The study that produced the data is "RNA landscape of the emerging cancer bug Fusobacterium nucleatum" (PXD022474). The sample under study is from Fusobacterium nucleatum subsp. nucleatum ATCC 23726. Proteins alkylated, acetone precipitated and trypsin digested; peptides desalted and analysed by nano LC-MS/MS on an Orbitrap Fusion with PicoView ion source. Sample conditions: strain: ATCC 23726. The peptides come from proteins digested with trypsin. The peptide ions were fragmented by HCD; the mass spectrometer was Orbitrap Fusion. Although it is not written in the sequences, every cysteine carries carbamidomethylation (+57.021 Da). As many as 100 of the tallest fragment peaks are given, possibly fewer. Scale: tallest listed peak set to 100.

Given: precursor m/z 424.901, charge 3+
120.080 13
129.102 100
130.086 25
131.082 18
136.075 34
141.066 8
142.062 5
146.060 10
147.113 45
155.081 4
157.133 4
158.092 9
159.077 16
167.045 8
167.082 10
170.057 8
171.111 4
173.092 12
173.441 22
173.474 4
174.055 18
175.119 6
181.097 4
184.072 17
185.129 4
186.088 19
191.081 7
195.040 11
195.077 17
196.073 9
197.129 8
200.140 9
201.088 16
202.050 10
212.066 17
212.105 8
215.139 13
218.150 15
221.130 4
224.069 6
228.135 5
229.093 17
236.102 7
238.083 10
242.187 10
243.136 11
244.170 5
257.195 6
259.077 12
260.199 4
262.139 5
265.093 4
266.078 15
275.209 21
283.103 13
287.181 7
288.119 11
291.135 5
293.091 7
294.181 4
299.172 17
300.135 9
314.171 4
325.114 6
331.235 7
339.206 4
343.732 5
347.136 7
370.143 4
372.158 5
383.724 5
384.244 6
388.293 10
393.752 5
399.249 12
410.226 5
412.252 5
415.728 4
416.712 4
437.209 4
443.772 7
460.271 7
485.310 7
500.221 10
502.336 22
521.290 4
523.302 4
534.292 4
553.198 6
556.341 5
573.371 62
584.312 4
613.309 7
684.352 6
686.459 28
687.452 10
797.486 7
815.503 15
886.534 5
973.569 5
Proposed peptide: NNASAEIANLKK
Confidence: 99%
Mods: none | Elemental formula: C53H93N17O19 | Monoisotopic mass: 1271.6834 Da | Cleavages seen: 10 of 11 | Taxon: Fusobacterium nucleatum | Residues whose order the peaks leave open: none
Interpreted peaks: 147.113 = y1 | 275.209 = y2 | 388.293 = y3 | 502.336 = y4 | 573.371 = y5 | 686.459 = y6 | 343.732 = y6²⁺ | 815.503 = y7 | 886.534 = y8 | 443.772 = y8²⁺ | 973.569 = y9 | 229.093 = b2 | 300.135 = b3 | 129.102 = y1-H2O | 130.086 = y1-NH3 | 257.195 = y2-H2O | 485.310 = y4-NH3 | 556.341 = y5-NH3 | 797.486 = y7-H2O | 399.249 = y7-H2O²⁺ | 212.066 = b2-NH3 | 283.103 = b3-NH3 | 288.119 = int SAE | 299.172 = int IAN | 314.171 = int AEI